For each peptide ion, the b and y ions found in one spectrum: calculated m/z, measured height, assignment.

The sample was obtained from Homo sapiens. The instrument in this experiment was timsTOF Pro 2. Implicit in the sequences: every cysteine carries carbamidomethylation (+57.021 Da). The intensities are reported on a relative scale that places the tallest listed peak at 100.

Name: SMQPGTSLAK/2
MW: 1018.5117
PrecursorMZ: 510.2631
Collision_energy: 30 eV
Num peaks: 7
219.080 19 b_2
347.138 23 b_3
418.266 26 y_4
519.314 33 y_5
576.335 26 y_6
673.388 100 y_7
801.446 18 y_8

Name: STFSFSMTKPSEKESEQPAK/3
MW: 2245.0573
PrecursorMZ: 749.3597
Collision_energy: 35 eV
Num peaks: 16
315.203 30 y_3
336.155 61 b_3
570.256 53 b_5
615.304 51 y_11^2
657.288 28 b_6
679.352 83 y_12^2
729.875 81 y_13^2
788.378 89 y_7
795.396 100 y_14^2
838.912 78 y_15^2
902.409 76 b_16^2
912.446 67 y_16^2
916.473 68 y_8
955.962 47 y_17^2
1029.496 35 y_18^2
1229.601 32 y_11

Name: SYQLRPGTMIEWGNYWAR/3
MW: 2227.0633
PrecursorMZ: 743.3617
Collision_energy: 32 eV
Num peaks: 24
379.161 100 b_3
476.725 91 y_7^2
517.758 71 b_9^2
541.246 86 y_8^2
574.300 59 b_10^2
595.299 61 y_4
597.788 74 y_9^2
638.821 84 b_11^2
648.346 86 b_5
709.342 78 y_5
731.861 41 b_12^2
766.363 51 y_6
790.869 51 y_13^2
898.925 48 b_15^2
903.468 40 b_8
925.462 60 y_15^2
952.442 41 y_7
989.491 95 y_16^2
1034.509 87 b_9
1081.485 64 y_8
1147.593 47 b_10
1194.569 37 y_9
1276.635 41 b_11
1325.609 16 y_10

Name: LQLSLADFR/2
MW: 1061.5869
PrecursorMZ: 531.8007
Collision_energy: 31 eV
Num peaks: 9
242.150 40 b_2
322.187 81 y_2
355.234 28 b_3
437.214 38 y_3
508.251 41 y_4
621.336 31 y_5
708.367 100 y_6
821.452 52 y_7
949.510 24 y_8

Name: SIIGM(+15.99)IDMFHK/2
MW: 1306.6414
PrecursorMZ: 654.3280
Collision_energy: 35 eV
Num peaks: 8
431.240 34 y_3
562.281 30 y_4
631.348 41 b_6
677.308 26 y_5
790.392 46 y_6
937.427 20 y_7
994.448 100 y_8
1107.533 46 y_9

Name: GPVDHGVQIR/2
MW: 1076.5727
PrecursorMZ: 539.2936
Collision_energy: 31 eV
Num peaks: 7
369.177 39 b_4
506.236 42 b_5
572.352 100 y_5
709.410 88 y_6
824.437 6 y_7
903.468 63 b_9
923.506 40 y_8

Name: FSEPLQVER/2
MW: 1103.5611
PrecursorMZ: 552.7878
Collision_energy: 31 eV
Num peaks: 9
235.108 24 b_2
304.162 28 y_2
403.230 6 y_3
461.203 30 b_4
531.289 22 y_4
644.373 10 y_5
741.425 100 y_6
870.468 26 y_7
957.500 33 y_8